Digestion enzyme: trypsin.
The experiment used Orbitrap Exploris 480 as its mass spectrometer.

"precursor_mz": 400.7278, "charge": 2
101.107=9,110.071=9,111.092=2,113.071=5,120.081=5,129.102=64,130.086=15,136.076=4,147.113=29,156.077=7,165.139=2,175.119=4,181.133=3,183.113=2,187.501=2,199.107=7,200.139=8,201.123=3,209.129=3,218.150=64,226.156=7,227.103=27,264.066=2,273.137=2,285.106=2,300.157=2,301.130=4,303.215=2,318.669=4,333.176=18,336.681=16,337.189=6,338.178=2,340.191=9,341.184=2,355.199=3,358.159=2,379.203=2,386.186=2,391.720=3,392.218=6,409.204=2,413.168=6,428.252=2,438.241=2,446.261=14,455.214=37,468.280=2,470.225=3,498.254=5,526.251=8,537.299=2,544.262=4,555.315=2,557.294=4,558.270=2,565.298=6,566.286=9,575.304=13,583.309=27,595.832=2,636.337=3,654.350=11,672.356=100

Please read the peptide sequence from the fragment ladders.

From precursor m/z 400.7278 and charge 2+, the neutral mass comes to 799.441 Da.

Starting from water plus a proton (19.018), the y series reads from the C-terminus:
y1 147.113: +128.095 = K
y2 218.150: +71.037 = A
y3 333.176: +115.026 = D
y4 446.261: +113.085 = L/I
y5 575.304: +129.043 = E
y6 672.356: +97.052 = P
MH+ minus the last y ion: 128.09 = K

b ladder (N-terminus first), start = proton (1.007):
b2 226.156: +225.149 = a mass that would fit K + P
b3 355.199: +129.043 = E
b4 468.280: +113.081 = L/I
b5 583.309: +115.029 = D
b6 654.350: +71.041 = A
Subtracting water and the last b ion from MH+: 128.09 = K

Spectrum assigned to KPEIDAK (calc. 799.444 Da). The steps do not tell L from I, so the letters chosen there are not shown by the ladders.

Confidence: confident
Peak labels: {"147.113": "y1", "218.150": "y2", "333.176": "y3", "446.261": "y4", "575.304": "y5", "672.356": "y6", "336.681": "y6²⁺", "226.156": "b2", "355.199": "b3", "468.280": "b4", "583.309": "b5", "654.350": "b6", "129.102": "y1-H2O", "130.086": "y1-NH3", "200.139": "y2-H2O", "201.123": "y2-NH3", "428.252": "y4-H2O", "557.294": "y5-H2O", "209.129": "b2-NH3", "337.189": "b3-H2O", "565.298": "b5-H2O", "566.286": "b5-NH3", "636.337": "b6-H2O", "318.669": "b6-H2O²⁺", "101.107": "a1", "555.315": "a5", "391.720": "p-H2O²⁺", "392.218": "p-NH3²⁺", "199.107": "internal PE-CO", "227.103": "internal PE", "300.157": "internal IDA", "358.159": "internal EID", "455.214": "internal PEID", "526.251": "internal PEIDA"}